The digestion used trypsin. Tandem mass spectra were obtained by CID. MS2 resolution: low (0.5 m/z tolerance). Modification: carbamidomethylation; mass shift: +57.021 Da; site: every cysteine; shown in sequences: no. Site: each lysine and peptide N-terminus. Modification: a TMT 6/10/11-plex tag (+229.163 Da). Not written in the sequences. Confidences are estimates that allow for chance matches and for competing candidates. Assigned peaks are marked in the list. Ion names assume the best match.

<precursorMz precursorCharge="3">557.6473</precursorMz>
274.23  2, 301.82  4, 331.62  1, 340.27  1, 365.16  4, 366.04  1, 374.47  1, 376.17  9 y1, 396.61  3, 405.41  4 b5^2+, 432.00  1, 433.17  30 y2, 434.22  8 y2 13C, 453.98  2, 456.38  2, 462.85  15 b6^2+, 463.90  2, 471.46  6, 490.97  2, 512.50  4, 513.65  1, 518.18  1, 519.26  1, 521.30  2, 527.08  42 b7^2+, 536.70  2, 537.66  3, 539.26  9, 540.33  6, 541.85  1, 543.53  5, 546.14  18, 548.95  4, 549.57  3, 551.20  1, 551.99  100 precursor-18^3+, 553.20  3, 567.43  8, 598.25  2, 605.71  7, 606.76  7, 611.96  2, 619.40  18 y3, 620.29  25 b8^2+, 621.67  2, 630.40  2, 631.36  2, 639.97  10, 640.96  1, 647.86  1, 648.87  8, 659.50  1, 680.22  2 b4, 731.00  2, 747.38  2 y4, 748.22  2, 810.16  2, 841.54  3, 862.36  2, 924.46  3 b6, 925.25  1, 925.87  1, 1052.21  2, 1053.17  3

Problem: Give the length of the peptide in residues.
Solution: Peptide length = 10 residues.

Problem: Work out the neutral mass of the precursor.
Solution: The neutral mass is 1669.920 Da, from (m/z − 1.00728) × 3.

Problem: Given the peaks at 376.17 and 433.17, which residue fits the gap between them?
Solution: It works out to 57.00, which fits glycine (G) (residue mass 57.02).

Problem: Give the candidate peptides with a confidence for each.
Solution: VHLTEDQWGK
How sure: 0.95

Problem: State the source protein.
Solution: E3 ubiquitin-protein ligase TRIM9 (TRIM9, Q9C026, Homo sapiens), residues 393 to 402; number of other genes with the same peptide: 1.

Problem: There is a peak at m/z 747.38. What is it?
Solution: m/z 747.38 is identified as y4, representing the last 4 residues (QWGK), charge 1+.

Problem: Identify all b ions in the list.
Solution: b4, b5, b6, b7 and b8.

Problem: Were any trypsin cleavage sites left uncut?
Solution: No, none.